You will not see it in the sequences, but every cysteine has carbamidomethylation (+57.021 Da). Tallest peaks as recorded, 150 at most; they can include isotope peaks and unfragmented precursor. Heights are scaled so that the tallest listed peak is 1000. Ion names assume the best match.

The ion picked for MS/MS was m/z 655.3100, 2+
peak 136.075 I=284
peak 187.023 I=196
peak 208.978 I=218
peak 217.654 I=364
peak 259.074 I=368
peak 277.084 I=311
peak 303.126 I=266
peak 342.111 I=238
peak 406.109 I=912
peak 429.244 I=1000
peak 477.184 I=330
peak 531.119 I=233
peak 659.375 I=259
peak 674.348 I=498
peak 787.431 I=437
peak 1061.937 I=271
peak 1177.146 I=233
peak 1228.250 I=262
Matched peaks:
429.244,y5
674.348,y8
787.431,y9
277.084,b2
259.074,b2-H2O
406.109,b3-H2O
Potential peptides:
* EM(ox)M(ox)VITGSPGAGK (90%)
Chemical formula: C53H92N14O20S2
Calculated mass: 1308.6054 Da
Error: +0.1 ppm
Cleavages seen: 4 of 12
Protein: Nephrocystin 3-like N-terminal domain-containing protein (KXV57_000471, A0A9P8N8D5)
Location: 233-245
Species: Aspergillus fumigatus
Observed mass: 1308.605 Da
Order not shown by the fragments: E1-M2, M3-V4, T6-S8, P9-K13

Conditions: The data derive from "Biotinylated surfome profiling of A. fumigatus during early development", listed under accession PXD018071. Sample species: Aspergillus fumigatus CEA10. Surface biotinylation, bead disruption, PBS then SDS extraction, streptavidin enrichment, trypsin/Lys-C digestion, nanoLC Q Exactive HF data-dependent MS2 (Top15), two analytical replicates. Sample details: strain: CEA10; extract: SDS buffer extract. Protein cleavage by trypsin. Instrument used: Q Exactive HF.